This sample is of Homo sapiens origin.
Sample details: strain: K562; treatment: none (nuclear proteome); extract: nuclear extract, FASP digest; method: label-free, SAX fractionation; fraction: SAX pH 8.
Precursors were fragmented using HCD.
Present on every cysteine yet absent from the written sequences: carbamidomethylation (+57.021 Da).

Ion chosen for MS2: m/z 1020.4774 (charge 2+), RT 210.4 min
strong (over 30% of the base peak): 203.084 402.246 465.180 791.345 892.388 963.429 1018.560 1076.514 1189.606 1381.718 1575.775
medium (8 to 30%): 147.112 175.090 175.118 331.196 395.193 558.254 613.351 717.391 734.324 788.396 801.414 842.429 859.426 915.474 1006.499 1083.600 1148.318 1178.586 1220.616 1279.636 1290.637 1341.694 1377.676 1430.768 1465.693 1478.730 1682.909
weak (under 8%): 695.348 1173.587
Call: MAFDPTSTLLATGGCDGAVR, almost certain
Theoretical neutral mass: 2038.9452 Da; Mass error: -2.4 ppm; Source protein: Transducin beta-like protein 3 (TBL3, Q12788); Residues: 115-134; Protein's organism: Homo sapiens
Labelled peaks: y1 = 175.118, y4 = 402.246, y7 = 734.324, y8 = 791.345, y9 = 892.388, y10 = 963.429, y11 = 1076.514, y12 = 1189.606, y13 = 1290.637, y14 = 1377.676, y15 = 1478.730, y16 = 1575.775, y16(2+) = 788.396, b2 = 203.084, b4 = 465.180, a2 = 175.090, PTSTLL internal = 613.351